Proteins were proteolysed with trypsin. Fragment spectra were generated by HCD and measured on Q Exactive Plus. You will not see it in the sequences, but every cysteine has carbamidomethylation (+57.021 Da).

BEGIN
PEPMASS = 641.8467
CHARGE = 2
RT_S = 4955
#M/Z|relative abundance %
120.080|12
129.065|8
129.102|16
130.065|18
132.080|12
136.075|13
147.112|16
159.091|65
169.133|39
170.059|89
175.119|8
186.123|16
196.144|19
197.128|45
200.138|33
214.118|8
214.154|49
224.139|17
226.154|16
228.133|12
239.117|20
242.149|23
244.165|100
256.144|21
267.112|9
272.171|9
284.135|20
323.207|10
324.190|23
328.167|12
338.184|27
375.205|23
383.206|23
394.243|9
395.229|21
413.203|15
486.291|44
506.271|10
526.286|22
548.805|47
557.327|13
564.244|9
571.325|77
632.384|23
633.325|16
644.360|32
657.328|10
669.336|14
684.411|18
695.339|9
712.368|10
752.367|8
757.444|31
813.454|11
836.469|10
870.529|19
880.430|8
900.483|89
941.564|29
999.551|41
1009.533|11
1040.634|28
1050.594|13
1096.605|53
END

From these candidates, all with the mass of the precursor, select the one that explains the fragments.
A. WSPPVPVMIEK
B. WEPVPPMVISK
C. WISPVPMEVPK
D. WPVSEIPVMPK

Result: D, WPVSEIPVMPK.

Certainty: 99%
Assigned peaks: 129.102 (y_1-H2O+) | 147.112 (y_1+) | 159.091 (imm W) | 226.154 (y_2-H2O+) | 244.165 (y_2+) | 256.144 (a_2+) | 284.135 (b_2+) | 328.167 (int PVM) | 375.205 (y_3+) | 383.206 (b_3+) | 413.203 (int PVSE) | 526.286 (int PVSEI) | 548.805 (y_10++) | 571.325 (y_5+) | 633.325 (p-NH3++) | 684.411 (y_6+) | 712.368 (b_6+) | 813.454 (y_7+) | 900.483 (y_8+) | 999.551 (y_9+) | 1096.605 (y_10+)
Probably mixed in: QIVALLSAPLEK, charge 2, m/z 641.39; its peaks: 242.149 (b_2+) | 486.291 (y_4+) | 557.327 (y_5+) | 644.360 (y_6+) | 757.444 (y_7+) | 870.529 (y_8+) | 941.564 (y_9+) | 1040.634 (y_10+)